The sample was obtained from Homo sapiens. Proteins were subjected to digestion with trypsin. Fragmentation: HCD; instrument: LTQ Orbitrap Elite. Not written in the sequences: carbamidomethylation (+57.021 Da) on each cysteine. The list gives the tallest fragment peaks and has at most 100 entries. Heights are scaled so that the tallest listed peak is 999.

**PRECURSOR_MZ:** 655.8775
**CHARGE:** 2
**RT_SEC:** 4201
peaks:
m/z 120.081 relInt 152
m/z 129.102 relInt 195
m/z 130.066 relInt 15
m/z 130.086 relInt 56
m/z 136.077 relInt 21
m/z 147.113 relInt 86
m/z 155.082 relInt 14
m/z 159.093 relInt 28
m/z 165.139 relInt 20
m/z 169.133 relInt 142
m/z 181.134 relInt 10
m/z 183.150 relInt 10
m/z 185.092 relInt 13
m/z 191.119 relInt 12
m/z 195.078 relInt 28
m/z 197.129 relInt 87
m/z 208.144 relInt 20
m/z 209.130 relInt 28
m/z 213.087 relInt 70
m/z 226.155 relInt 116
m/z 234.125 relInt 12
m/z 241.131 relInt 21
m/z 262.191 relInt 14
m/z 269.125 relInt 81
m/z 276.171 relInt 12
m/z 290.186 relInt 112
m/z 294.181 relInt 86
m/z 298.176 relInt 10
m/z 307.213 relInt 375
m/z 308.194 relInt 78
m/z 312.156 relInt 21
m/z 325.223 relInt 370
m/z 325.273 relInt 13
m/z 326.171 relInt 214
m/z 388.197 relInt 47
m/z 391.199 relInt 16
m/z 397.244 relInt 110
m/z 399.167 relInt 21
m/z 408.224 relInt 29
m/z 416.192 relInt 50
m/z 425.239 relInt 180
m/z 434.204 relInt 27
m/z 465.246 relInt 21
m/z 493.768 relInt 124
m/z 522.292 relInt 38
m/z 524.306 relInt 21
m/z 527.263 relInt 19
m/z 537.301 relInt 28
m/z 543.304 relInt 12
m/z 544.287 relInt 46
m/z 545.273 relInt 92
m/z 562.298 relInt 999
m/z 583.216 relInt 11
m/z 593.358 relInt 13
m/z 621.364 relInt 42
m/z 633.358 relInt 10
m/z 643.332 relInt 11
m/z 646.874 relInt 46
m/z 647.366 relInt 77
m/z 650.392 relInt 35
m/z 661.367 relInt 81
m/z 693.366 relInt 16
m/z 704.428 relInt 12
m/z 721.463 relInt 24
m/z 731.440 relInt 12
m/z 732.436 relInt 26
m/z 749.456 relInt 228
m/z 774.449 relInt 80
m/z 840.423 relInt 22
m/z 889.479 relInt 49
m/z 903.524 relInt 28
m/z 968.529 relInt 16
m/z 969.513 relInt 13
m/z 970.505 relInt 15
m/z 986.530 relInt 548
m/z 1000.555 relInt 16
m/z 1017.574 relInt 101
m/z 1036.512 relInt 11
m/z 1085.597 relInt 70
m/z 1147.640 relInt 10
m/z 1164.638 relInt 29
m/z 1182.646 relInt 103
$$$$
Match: KPVPDLVPGNFK (99%)
Monoisotopic mass: 1309.7394 Da
Precursor error: +0.8 ppm
Intensity explained: 87%
Cleavages seen: 11 of 11
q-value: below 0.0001
Protein's organism: Homo sapiens
Measured neutral mass: 1309.740 Da
Cleavage: one end was not made by the enzyme
Order not shown by the fragments: none
Fragment assignments:
- 147.113: y1
- 294.181: y2
- 408.224: y3
- 465.246: y4
- 562.298: y5
- 661.367: y6
- 774.449: y7
- 889.479: y8
- 986.530: y9
- 493.768: y9^2
- 1085.597: y10
- 543.304: y10^2
- 1182.646: y11
- 226.155: b2
- 325.223: b3
- 537.301: b5
- 650.392: b6
- 749.456: b7
- 903.524: b9
- 1017.574: b10
- 1164.638: b11
- 129.102: y1-H2O
- 130.086: y1-NH3
- 276.171: y2-H2O
- 391.199: y3-NH3
- 545.273: y5-NH3
- 208.144: b2-H2O
- 209.130: b2-NH3
- 307.213: b3-H2O
- 308.194: b3-NH3
- 633.358: b6-NH3
- 731.440: b7-H2O
- 732.436: b7-NH3
- 721.463: a7
- 646.874: precursor-H2O^2
- 647.366: precursor-NH3^2
- 155.082: internal PG
- 169.133: internal PV-CO
- 185.092: internal PD-CO
- 197.129: internal PV
- 213.087: internal PD
- 269.125: internal PGN
- 312.156: internal VPD
- 326.171: internal PDL
- 416.192: internal PGNF
- 425.239: internal VPDL
- 522.292: internal PVPDL
- 621.364: internal PVPDLV
- 120.081: imm F